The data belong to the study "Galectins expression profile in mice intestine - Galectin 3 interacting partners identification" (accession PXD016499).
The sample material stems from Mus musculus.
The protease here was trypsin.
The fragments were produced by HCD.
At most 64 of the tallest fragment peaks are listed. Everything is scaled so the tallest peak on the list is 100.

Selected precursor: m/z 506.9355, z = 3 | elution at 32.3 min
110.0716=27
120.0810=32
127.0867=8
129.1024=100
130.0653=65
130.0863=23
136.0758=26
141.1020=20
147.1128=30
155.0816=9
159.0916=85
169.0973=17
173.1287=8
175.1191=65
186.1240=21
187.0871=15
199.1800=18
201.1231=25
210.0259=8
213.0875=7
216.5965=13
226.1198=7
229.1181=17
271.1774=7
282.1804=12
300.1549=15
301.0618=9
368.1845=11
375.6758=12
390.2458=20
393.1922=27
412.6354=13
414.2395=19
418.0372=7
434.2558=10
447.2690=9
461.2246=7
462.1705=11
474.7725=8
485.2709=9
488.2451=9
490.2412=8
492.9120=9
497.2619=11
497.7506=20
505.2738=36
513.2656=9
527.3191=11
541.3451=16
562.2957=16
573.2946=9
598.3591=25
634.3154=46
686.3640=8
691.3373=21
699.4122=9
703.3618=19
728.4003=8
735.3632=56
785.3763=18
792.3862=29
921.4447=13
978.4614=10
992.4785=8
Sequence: (cam)-IKDIAWTEDSKR, probability 50%; alternatively IK(cam)DIAWTEDSKR, probability 15%; alternatively IKD(cam)IAWTEDSKR, probability 5%
Too few site-determining ions to place the modification firmly.
Annotation for the leading candidate:
* 159.0916 = imm. W
* 175.1191 = y(1)
* 735.3632 = y(6)
* 634.3154 = y(5)
* 505.2738 = y(4)
* 598.3591 = b(5)
* 141.1020 = b(2)-H2O^2
* 390.2458 = y(3)
* 414.2395 = b(3)
* 300.1549 = internal DIA
* 921.4447 = y(7)
* 282.1804 = b(2)-NH3
* 368.1845 = y(6)^2
* 527.3191 = b(4)
* 488.2451 = y(4)-NH3
* 992.4785 = y(8)
* 461.2246 = y(7)^2